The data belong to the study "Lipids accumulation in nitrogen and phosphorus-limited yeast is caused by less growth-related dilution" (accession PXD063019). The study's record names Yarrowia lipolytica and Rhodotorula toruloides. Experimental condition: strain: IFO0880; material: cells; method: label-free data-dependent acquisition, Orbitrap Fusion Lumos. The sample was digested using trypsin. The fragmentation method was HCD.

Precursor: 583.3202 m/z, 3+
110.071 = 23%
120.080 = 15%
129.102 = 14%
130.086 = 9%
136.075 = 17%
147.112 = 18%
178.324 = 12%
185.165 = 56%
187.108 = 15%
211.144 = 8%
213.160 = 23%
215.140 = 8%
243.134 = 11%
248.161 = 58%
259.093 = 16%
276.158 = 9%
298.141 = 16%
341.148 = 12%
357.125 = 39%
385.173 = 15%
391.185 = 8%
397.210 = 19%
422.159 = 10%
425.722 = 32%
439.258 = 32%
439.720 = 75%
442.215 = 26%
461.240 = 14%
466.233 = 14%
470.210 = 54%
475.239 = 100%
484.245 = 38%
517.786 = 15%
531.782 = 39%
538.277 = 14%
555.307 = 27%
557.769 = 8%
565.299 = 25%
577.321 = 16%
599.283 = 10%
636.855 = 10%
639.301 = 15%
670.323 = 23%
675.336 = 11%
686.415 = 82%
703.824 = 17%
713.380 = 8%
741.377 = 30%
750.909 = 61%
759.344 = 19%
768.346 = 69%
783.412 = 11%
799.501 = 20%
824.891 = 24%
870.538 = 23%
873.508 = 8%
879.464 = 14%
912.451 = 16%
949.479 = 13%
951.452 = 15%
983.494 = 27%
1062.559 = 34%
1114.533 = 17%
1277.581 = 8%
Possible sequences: {"EAT(-h2o)RPGFHALPLLDTK": "outside chance, 25%", "E(-h2o)ATRPGFHALPLLDTK": "outside chance, 10%"}
The doubt is over which residue is modified.
Neutral mass: 1746.939 Da
Fragment assignments under the best match: 110.071 [imm H] | 120.080 [imm F] | 130.086 [y1-NH3] | 147.112 [y1] | 211.144 [int. LP] | 248.161 [y2] | 439.258 [int. PLLD] | 439.720 [b8(2+)] | 466.233 [b9-H2O(2+)] | 475.239 [b9(2+)] | 531.782 [b10(2+)] | 577.321 [parent-H2O(3+)] | 636.855 [b12(2+)] | 686.415 [y6] | 713.380 [a7] | 741.377 [b7] | 750.909 [b14(2+)] | 799.501 [y7] | 870.538 [y8] | 949.479 [b9] | 1062.559 [b10]